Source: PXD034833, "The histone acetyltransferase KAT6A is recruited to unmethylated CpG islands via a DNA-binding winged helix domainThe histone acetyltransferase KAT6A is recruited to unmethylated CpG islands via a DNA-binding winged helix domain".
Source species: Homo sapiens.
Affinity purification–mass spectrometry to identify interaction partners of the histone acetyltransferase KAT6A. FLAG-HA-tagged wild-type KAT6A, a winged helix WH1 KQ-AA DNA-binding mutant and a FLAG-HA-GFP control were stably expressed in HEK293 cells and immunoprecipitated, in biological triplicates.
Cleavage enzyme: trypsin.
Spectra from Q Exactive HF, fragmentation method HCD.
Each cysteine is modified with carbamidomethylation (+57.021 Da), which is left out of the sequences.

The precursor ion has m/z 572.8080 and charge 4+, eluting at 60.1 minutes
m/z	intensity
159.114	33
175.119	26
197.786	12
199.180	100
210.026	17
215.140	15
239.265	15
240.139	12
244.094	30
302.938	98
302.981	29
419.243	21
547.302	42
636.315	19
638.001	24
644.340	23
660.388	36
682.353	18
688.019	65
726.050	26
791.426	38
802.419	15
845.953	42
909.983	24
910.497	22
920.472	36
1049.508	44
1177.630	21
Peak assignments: y1 +R at 175.119; y3 +MI at 419.243; y4 +Q at 547.302; y5 +L at 660.388; y6 +M at 791.426; y7 +E at 920.472; y8 +E at 1049.508; y14++ at 845.953; y15++ +Q at 909.983; y17+++ +DQ at 688.019; a2 at 199.180; int. DQ at 244.094
Top hit: LIDQQSNKLAKEEMLQMIR
Certainty: 99%
Also possible: none in contention
Mods: none
Elemental formula: C97H170N28O31S2
Calculated monoisotopic mass: 2287.2028 Da
Source protein: SWI/SNF-related matrix-associated actin-dependent regulator of chromatin subfamily A member 1 (SMARCA1, P28370)
Position in protein: 640-658
Protein's organism: Homo sapiens
Neutral mass: 2287.203 Da